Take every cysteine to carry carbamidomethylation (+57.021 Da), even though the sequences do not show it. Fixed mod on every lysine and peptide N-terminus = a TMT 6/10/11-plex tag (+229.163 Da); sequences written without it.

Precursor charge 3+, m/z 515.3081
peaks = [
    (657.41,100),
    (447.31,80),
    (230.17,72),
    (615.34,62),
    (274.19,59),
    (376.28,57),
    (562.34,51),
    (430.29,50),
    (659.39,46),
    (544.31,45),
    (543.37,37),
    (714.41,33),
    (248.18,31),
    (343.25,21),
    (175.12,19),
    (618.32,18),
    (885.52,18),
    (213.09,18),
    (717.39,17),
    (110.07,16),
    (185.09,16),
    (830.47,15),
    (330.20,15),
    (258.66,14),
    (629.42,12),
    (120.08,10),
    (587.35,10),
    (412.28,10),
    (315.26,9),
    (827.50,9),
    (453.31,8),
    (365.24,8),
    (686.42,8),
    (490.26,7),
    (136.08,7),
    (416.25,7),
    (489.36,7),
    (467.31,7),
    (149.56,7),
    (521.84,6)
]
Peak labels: 657.41 is b4, 447.31 is y2, 230.17 is whole tag, 376.28 is y1, 562.34 is y3, 430.29 is b2, 659.39 is y4, 543.37 is b3, 343.25 is b1, 885.52 is b6, 213.09 is int(DP), 185.09 is int(DP-CO), 330.20 is y4++, 629.42 is a4, 412.28 is b2-H2O, 315.26 is a1
Rank 1: LSLNIDPDAK
Confidence: confident
Chemical formula: C63[13C]8H120N14[15N]2O21
Theoretical neutral mass: 1542.9023 Da
Precursor error: +0.1 ppm
Cleavages seen: 8 of 9
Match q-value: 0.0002
Likely interfering peptide: WQAVLVQTDVR (3+), giving 175.12 is y1, 274.19 is y2, 490.26 is y4, 544.31 is b2, 615.34 is b3, 618.32 is y5, 714.41 is b4, 717.39 is y6, 827.50 is b5, 830.47 is y7

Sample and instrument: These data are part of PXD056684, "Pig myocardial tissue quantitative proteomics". The analysed material came from Sus scrofa domesticus. Protein cleavage by trypsin. The spectra come from Orbitrap Fusion, and fragmentation was by HCD.